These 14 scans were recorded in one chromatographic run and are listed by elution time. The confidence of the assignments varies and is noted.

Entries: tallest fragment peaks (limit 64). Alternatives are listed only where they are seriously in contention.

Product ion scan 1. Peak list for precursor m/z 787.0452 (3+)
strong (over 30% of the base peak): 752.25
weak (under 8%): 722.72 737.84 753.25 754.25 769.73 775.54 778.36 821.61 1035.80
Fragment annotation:
mz,ion
1035.80,y19++
769.73,b13++
Peptide: [Carbamidomethyl]-TMVVHEKQDDLGKGGNEESTK
Certainty: 20%
Next best: TM[Carbamidomethyl]VVHEKQDDLGKGGNEESTK (5%)
The fragments leave the site open.

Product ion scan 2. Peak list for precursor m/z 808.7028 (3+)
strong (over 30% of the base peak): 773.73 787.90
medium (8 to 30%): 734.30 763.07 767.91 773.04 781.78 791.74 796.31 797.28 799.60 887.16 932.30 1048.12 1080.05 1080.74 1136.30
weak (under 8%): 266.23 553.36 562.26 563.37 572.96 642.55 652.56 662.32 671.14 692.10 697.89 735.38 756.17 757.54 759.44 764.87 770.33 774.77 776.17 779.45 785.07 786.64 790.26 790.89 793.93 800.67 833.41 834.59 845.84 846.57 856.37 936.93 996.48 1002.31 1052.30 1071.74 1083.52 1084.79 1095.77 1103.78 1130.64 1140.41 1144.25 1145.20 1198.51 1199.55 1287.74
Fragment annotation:
mz,ion
1080.05,y20++
734.30,y7
887.16,y16++
932.30,b17++
796.31,b14++
763.07,y21+++
833.41,y8
562.26,y5
785.07,y14++
1144.25,y21++
1083.52,y10
845.84,b15++
1198.51,y11
735.38,y7 isotope
1199.55,y11 isotope
563.37,y5 isotope
553.36,b5
856.37,b8
266.23,b2
834.59,y8 isotope
Peptide: HQGVMVGM[Oxidation]GQK[Carbamidomethyl]DSYVGDEAQSK
Certainty: 65%
Next best: HQGVMVGM[Oxidation]GQKD[Carbamidomethyl]SYVGDEAQSK (5%)
The fragments leave the site open.

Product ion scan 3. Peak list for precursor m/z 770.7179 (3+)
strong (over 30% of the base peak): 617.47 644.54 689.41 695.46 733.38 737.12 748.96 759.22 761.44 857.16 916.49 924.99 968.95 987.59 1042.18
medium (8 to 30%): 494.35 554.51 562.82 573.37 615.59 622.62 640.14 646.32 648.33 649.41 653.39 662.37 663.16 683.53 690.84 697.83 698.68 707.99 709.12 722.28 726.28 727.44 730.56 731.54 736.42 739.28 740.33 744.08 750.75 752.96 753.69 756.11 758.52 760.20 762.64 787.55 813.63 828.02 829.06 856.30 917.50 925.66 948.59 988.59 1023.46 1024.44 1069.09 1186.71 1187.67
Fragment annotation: no assignments
Peptide: no reliable match

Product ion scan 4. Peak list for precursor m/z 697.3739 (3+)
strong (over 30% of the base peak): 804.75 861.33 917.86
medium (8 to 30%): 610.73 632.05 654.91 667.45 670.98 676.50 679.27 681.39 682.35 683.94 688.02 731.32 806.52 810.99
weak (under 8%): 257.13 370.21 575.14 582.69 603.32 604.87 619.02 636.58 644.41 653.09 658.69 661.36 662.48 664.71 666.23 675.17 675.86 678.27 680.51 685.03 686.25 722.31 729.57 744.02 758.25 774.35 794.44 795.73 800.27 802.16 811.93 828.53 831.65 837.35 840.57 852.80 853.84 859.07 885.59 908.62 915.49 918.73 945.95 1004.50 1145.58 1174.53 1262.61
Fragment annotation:
mz,ion
917.86,y18++
861.33,y17++
804.75,y16++
632.05,y13++
681.39,y14++
731.32,y15++
603.32,y12++
257.13,b2
370.21,b3
729.57,b6
885.59,b8
828.53,b7
722.31,y6
1262.61,y13
Peptide: AK[Carbamidomethyl]IIFVVGGPGSGKGTQC[Carbamidomethyl]EK
Certainty: 20%
Next best: [Carbamidomethyl]-AKIIFVVGGPGSGKGTQC[Carbamidomethyl]EK (15%)
The fragments leave the site open.

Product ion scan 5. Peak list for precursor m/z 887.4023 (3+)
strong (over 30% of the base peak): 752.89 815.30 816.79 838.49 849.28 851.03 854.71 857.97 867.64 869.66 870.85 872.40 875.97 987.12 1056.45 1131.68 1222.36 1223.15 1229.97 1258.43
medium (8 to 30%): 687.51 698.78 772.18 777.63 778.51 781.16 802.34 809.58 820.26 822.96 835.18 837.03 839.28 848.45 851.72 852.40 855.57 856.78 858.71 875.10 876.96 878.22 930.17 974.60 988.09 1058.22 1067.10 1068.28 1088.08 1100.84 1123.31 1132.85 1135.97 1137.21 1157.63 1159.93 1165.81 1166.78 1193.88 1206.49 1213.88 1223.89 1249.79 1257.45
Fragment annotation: no assignments
Peptide: no reliable match

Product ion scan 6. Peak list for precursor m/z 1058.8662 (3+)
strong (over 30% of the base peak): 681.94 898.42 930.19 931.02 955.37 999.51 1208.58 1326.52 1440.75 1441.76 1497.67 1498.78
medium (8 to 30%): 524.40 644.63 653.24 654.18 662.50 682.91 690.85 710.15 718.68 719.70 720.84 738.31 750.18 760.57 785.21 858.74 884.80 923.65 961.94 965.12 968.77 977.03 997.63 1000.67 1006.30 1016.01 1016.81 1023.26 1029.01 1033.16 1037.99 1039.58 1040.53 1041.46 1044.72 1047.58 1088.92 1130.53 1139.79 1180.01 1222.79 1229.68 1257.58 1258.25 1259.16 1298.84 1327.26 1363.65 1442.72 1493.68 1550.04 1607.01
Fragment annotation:
mz,ion
1440.75,y13
1441.76,y13 isotope
898.42,y8
1326.52,y23++
1208.58,y21++
930.19,y24+++
999.51,y9
1229.68,y11
785.21,y14++
1222.79,b10
923.65,b8
1088.92,b19++
690.85,b12++
524.40,b5
1000.67,y9 isotope
760.57,b7
1257.58,y22++
884.80,y23+++
977.03,y18++
1607.01,b14
1493.68,b13
Peptide: ALSDHHVYLE[Carbamidomethyl]GTLLKPNMVTPGHAC[Carbamidomethyl]TQK
Certainty: 20%
Next best: ALSDHH[Carbamidomethyl]VYLEGTLLKPNMVTPGHAC[Carbamidomethyl]TQK (10%)
The fragments leave the site open.

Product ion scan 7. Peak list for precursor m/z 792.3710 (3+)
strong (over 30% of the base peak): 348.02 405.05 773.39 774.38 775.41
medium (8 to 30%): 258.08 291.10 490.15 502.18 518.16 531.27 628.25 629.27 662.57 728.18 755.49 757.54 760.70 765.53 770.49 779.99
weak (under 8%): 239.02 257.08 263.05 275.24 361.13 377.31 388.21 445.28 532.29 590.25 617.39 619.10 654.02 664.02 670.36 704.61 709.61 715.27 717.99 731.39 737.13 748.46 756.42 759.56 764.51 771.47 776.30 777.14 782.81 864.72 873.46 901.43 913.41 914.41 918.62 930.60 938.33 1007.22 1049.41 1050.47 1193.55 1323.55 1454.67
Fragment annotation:
mz,ion
774.38,y7-H2O
775.41,y7-H2O isotope
291.10,y2
502.18,b4-H2O
918.62,b8
664.02,y13++
1049.41,b9
1050.47,b9 isotope
901.43,b8-NH3
1193.55,b11
Peptide: KDLYANNVMSGGTTMYPGIADR[Deamidated]
Certainty: 35%

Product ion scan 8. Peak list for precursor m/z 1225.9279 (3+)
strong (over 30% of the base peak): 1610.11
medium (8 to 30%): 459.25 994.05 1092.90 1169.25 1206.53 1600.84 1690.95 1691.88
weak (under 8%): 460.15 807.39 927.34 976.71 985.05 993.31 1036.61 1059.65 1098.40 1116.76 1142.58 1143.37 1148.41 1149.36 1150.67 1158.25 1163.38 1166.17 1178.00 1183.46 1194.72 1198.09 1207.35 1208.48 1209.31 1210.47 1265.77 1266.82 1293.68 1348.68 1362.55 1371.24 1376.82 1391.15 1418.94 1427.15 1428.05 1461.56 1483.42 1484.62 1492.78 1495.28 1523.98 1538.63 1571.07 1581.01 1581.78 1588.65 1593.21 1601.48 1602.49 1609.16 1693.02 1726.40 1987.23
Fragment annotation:
mz,ion
1206.53,b21++
459.25,y5
1690.95,y16
1691.88,y16 isotope
1092.90,y20++
1265.77,y12
1266.82,y12 isotope
1492.78,b13
460.15,y5 isotope
807.39,y8-NH3
Peptide: [Carbamidomethyl]-GDNQSPIELHTKDIKHDPSLQPWSASYDPGSAK
Certainty: 20%
Next best: GD[Carbamidomethyl]NQSPIELHTKDIKHDPSLQPWSASYDPGSAK (10%)
The fragments leave the site open.

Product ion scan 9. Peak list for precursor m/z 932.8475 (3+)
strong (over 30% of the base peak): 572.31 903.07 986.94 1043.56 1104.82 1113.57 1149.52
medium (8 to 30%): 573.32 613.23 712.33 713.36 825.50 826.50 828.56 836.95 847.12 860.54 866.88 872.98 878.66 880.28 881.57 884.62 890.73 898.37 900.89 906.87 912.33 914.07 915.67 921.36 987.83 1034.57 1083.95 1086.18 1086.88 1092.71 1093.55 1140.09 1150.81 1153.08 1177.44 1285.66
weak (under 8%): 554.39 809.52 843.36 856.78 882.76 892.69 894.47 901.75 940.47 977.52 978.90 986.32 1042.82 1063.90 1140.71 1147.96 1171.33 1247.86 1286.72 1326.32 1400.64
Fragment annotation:
mz,ion
1113.57,b20++
986.94,y17++
1043.56,y18++
572.31,y5
1149.52,y20++
836.95,y14++
1092.71,y19++
825.50,b8
712.33,b7
573.32,y5 isotope
613.23,b6
826.50,b8 isotope
713.36,b7 isotope
900.89,y15++
843.36,y7
940.47,b9
Peptide: AENGKLVIN[Deamidated]GKPITIFQERDPTNIK
Certainty: 70%
Next best: AENGKLVINGKPITIFQ[Deamidated]ERDPTNIK (10%)
The fragments leave the site open.

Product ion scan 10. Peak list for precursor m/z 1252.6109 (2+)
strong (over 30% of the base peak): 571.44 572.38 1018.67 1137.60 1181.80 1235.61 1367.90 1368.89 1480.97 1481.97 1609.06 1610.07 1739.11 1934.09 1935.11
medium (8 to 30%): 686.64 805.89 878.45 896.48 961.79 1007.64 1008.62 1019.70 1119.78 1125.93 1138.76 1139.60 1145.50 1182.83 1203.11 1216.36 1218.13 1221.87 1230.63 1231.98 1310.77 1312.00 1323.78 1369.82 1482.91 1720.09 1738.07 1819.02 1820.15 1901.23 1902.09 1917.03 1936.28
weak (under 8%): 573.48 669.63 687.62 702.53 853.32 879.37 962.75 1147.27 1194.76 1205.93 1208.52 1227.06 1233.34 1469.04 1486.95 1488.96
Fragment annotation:
mz,ion
1367.90,y12
571.44,y5
1368.89,y12 isotope
1934.09,b16
1480.97,y13
1181.80,y10
1935.11,b16 isotope
1018.67,y9
1137.60,b9
1609.06,y14
1481.97,y13 isotope
1610.07,y14 isotope
572.38,y5 isotope
1182.83,y10 isotope
1145.50,y19++
1323.78,b11
686.64,y6
1738.07,y15
1007.64,b8-NH3 or y17++
1119.78,b9-H2O
1138.76,b9 isotope
1019.70,y9 isotope
1901.23,y16
878.45,b7-H2O
1902.09,y16 isotope
1917.03,b16-NH3
1819.02,b15
896.48,b7
1720.09,y15-H2O
1310.77,y11
961.79,y8
1194.76,b10
1486.95,b12
687.62,y6 isotope
962.75,y8 isotope
669.63,y6-NH3
Peptide: TNC[Carbamidomethyl]DLYEKLGEYGFQN[Deamidated]AILVR
Certainty: 95%
Precursor mass error: +0.8 ppm
Source protein: Albumin (Alb, P07724)

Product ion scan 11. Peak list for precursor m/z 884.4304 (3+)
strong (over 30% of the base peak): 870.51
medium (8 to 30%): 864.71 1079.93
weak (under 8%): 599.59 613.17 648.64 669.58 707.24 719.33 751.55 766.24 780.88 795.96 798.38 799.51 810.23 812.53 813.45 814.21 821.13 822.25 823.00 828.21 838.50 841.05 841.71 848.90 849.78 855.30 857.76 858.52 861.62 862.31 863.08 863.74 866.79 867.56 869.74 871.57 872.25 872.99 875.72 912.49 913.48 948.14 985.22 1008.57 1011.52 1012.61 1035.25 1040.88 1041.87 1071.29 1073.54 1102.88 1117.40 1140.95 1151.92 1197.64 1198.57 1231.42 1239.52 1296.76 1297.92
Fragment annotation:
mz,ion
870.51,b14++
912.49,y7
1197.64,y9
1011.52,y8
1198.57,y9 isotope
1012.61,y8 isotope
913.48,y7 isotope
798.38,y6
Peptide: [Carbamyl]-GIWHNDNKSFLVWVNEEDHLR
Certainty: 70%
Next best: GIWHNDNK[Carbamyl]SFLVWVNEEDHLR (10%)
The fragments leave the site open.

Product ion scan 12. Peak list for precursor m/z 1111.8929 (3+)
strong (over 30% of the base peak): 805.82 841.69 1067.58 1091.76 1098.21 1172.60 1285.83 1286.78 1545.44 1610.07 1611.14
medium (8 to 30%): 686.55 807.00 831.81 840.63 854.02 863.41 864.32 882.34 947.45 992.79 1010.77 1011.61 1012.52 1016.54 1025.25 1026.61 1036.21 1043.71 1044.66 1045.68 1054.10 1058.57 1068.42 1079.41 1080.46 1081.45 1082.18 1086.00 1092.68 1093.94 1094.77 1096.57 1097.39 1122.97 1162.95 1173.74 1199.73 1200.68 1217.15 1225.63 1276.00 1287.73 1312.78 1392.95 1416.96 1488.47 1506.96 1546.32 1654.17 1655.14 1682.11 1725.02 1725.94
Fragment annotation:
mz,ion
805.82,y14++
1610.07,y14
1172.60,y10
1611.14,y14 isotope
1285.83,y11
1286.78,y11 isotope
1091.76,b10
1092.68,b10 isotope
1025.25,b20++
1392.95,b13
1173.74,y10 isotope
1093.94,y20++
1725.02,b17
1036.21,y19++
686.55,y6
1043.71,y9
1506.96,b15
854.02,b17-H2O++
1416.96,b27++
1044.66,y9 isotope
992.79,b9
Peptide: AK[Carbamyl]YGKDATNVGDEGGFAPNILENNEALELLK
Certainty: 25%
Next best: AKYGK[Carbamyl]DATNVGDEGGFAPNILENNEALELLK (10%)
The fragments leave the site open.

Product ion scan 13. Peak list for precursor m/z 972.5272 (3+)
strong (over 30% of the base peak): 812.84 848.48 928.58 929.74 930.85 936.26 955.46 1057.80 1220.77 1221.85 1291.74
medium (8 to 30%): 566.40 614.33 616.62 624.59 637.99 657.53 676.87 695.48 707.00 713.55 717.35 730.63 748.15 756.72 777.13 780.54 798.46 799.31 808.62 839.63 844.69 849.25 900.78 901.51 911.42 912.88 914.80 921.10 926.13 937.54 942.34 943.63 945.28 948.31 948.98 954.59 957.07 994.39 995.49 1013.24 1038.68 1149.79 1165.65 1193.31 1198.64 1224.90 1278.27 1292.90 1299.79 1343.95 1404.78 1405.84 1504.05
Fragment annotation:
mz,ion
928.58,y9
1220.77,y11
1057.80,y10
1221.85,y11 isotope
1291.74,y12
848.48,b15++
812.84,b14++
1404.78,y13
1405.84,y13 isotope
707.00,b12++
756.72,b13++
921.10,b16-H2O++
1292.90,y12 isotope
657.53,b11++
Peptide: VIADNVK[Carbamidomethyl]DWSKVVLAYEPVWAIGTGK
Certainty: 10%
Next best: VIADNVKDWSK[Carbamidomethyl]VVLAYEPVWAIGTGK (10%); VIADNVKD[Carbamidomethyl]WSKVVLAYEPVWAIGTGK (5%); [Carbamidomethyl]-VIADNVKDWSKVVLAYEPVWAIGTGK (5%)
The fragments leave the site open.

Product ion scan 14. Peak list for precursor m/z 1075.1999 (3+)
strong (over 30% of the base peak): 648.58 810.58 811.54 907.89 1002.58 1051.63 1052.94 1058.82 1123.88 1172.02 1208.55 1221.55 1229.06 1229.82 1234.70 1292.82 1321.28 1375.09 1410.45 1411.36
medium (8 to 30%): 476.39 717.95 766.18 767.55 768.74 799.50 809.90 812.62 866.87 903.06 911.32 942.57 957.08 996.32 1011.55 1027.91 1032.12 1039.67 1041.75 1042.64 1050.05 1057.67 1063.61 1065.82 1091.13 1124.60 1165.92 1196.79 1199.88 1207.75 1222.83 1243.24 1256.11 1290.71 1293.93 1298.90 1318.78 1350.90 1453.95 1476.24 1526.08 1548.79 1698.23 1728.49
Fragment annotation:
mz,ion
810.58,b7
1375.09,b24++
1410.45,b25++
1292.82,y23++
1051.63,b19++
1229.06,b22++
1234.70,b11
811.54,b7 isotope
1221.55,y10
1207.75,y21++
1548.79,b14
1042.64,b19-H2O++
767.55,y6
476.39,y4
766.18,b14-H2O++
903.06,y15++
Peptide: [Carbamidomethyl]-THTQDAVPLTLGQEFSGYVQQVQYAMVR
Certainty: 30%

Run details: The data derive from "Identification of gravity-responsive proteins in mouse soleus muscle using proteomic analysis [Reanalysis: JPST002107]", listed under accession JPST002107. The sample was obtained from Mus musculus. Conditions of this sample: strain: C57BL/6J; material: soleus muscle; treatment: hypergravity. The proteins had been digested by trypsin. Recorded on LTQ Orbitrap Elite. Fragment m/z values are accurate only to about 0.5.